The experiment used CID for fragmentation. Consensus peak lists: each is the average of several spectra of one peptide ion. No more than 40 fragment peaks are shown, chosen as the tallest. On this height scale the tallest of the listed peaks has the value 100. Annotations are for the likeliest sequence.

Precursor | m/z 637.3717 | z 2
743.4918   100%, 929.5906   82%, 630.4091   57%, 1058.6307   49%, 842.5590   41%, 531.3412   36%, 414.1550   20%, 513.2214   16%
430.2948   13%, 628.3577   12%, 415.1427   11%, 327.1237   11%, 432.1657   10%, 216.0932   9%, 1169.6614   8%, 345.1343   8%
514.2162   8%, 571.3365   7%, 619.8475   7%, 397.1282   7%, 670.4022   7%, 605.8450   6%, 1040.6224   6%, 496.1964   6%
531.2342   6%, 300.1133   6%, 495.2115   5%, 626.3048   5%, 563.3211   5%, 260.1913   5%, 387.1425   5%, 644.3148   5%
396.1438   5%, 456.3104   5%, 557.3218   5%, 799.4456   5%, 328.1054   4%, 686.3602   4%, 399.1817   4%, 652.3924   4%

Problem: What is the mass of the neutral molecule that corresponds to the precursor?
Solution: 1272.729 Da, from (m/z − 1.00728) × 2.

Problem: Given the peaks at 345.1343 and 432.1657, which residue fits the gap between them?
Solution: Peak-to-peak difference 87.0314; matches serine (S), residue mass 87.0320.

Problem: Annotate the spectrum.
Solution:
ion	m/z
y2	260.1913
y4	430.2948
y5	531.3412
y6	630.4091
y7	743.4918
y8	842.5590
y9	929.5906
y10	1058.6307
b2	216.0932
b3	345.1343
b4	432.1657
b5	531.2342
b6	644.3148
y10-18	1040.6224
y11-18(2+)	571.3365
b3-18	327.1237
b3-17	328.1054
b4-18	414.1550
b4-17	415.1427
b5-18	513.2214
b6-18	626.3048
precursor-18(2+)	628.3577
b5-18+i	514.2162

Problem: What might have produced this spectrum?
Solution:
  NTESVIVTGLIK	0.99

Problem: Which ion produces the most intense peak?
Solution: The peak at m/z 743.4918 is assigned to y7, which represents the last 7 residues (IVTGLIK), charge 1+.